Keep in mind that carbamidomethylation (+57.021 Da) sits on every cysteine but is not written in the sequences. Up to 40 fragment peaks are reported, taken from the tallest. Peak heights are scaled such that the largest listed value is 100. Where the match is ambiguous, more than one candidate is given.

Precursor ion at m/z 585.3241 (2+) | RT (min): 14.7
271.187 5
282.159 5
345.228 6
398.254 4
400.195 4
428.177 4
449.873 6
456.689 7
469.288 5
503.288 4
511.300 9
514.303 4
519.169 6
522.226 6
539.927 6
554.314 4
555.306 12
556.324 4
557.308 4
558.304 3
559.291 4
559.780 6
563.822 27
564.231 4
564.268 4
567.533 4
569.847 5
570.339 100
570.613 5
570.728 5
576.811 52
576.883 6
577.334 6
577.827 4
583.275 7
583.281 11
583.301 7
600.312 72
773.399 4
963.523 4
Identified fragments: no ion series assigned
Peptide candidates: no reliable match
Measured neutral mass: 1168.634 Da

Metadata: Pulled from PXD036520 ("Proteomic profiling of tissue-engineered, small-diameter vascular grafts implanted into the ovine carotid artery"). Species: Ovis aries. The peptides come from proteins digested with trypsin. The mass spectrometer was timsTOF Pro.